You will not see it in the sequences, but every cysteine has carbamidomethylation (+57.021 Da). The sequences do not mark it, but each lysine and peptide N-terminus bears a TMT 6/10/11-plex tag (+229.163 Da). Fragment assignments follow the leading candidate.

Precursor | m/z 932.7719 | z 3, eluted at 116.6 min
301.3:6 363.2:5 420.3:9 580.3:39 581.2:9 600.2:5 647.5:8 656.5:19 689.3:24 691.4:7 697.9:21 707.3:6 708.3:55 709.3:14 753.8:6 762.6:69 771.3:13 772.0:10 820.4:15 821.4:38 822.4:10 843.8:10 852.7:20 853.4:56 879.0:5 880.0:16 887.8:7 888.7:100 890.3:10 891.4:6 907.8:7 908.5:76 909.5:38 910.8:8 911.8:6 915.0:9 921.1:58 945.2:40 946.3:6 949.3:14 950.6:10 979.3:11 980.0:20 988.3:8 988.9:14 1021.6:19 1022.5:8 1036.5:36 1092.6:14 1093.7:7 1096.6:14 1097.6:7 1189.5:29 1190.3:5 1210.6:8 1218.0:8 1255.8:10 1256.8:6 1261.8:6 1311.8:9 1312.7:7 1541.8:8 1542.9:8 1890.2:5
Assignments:
- y3, 363.2
- y4, 420.3
- y5, 580.3
- y6, 708.3
- y7, 821.4
- y8, 908.5
- y9, 1021.6
- y10, 1092.6
- y11, 1255.8
- b1, 301.3
- b4, 600.2
- b6, 820.4
- b8, 1096.6
- b9, 1210.6
- b10^2, 656.5
- b12, 1541.8
- b12^2, 771.3
- b13^2, 852.7
- b14^2, 888.7
- b15^2, 945.2
- b19^2, 1189.5
- y6-NH3, 691.4
- b11-H2O^2, 697.9
- b12-H2O^2, 762.6
- b13-H2O^2, 843.8
- y17^2 or b16^2, 988.9
- b17-H2O^2 or b17-NH3^2, 1036.5
- b22^2 or b10, 1311.8
- y5 iso1, 581.2
- y6 iso1, 709.3
- y7 iso1, 822.4
- y8 iso1, 909.5
- y9 iso1, 1022.5
- y10 iso1, 1093.7
- b8 iso1, 1097.6
- y11 iso1, 1256.8
- b12 iso1, 1542.9
Match: APSDGYEFNTTEYAISLQCGSTR
Probability: 99%
Theoretical neutral mass: 2795.2911 Da | Precursor error: +1.0 ppm | Intensity explained: 70% | Neutral mass: 2795.294 Da

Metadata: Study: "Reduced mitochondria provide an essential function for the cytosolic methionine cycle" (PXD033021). The sample was taken from Paratrimastix pyriformis. Sample details: material: cells; tmt channels: differential centrifugation subcellular fractions (LOPIT). Digestion enzyme: trypsin. Recorded with CID fragmentation (instrument: Orbitrap Fusion). Expect fragment mass errors of up to 0.5 m/z.